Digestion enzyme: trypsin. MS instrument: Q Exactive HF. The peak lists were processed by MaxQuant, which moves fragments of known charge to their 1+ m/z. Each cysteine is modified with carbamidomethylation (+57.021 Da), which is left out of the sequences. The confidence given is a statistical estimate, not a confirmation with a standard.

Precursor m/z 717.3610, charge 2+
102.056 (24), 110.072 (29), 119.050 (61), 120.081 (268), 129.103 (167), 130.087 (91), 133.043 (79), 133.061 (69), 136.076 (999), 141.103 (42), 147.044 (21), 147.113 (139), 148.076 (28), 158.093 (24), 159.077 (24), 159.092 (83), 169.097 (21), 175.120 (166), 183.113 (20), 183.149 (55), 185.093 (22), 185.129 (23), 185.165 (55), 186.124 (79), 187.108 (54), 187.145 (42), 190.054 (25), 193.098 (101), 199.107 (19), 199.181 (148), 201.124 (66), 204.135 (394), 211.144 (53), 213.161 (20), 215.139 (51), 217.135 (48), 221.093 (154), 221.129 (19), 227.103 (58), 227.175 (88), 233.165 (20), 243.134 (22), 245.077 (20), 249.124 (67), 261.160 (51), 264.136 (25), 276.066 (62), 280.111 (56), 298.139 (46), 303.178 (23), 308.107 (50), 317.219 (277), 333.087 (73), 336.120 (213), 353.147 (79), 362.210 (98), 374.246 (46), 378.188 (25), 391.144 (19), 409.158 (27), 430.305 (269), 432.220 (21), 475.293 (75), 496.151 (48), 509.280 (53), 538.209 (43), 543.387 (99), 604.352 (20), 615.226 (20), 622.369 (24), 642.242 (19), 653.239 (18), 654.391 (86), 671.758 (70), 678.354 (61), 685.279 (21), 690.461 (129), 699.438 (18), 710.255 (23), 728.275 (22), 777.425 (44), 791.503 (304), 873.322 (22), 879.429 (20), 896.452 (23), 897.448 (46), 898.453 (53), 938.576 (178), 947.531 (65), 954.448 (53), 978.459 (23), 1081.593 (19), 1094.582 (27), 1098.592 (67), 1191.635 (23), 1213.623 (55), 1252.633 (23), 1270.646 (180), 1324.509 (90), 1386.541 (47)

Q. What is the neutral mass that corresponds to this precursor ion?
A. The expression (m/z − 1.00728) × 2 evaluates to 1432.707 Da.

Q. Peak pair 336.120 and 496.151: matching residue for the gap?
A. Delta = 160.031; match: cysteine (C) with carbamidomethylation (residue mass 160.031).

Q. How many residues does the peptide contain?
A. Its length is 12 residues.

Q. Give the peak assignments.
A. F immonium at 120.081, y1-H2O at 129.103, y1-NH3 at 130.087, C(cam) immonium at 133.043, Y immonium at 136.076, y1 at 147.113, y2-H2O at 186.124, y2-NH3 at 187.108, a2 at 193.098, IL-CO internal at 199.181, y2 at 204.135, b2 at 221.093, FT-CO internal at 221.129, IL internal at 227.175, FI-CO internal at 233.165, FT internal at 249.124, FI internal at 261.160, DC internal at 276.066, CF-CO internal at 280.111, CF internal at 308.107, y3 at 317.219, GDC internal at 333.087, b3 at 336.120, TFI internal at 362.210, FIL internal at 374.246, CFT-H2O internal at 391.144, CFT internal at 409.158, y4 at 430.305, TFIL internal at 475.293, b4 at 496.151, FTFI internal at 509.280, y5 at 543.387, y6 at 690.461, y7 at 791.503, b7-H2O at 873.322, y8 at 938.576, y9-NH3 at 1081.593, y9 at 1098.592, y10 at 1213.623, y11-H2O at 1252.633, y11 at 1270.646

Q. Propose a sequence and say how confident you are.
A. YGDCFTFILLGK
Reliability: almost certain

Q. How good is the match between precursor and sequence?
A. The theoretical value, m/z 717.3603, yields a relative error of +1.0 ppm.

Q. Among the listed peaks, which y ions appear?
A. y1, y2, y3, y4, y5, y6, y7, y8, y9, y10 and y11.

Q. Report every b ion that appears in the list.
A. b2, b3 and b4.

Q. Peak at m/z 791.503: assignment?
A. That's y7 at m/z 791.503, in other words the last 7 residues (TFILLGK), charge 1+.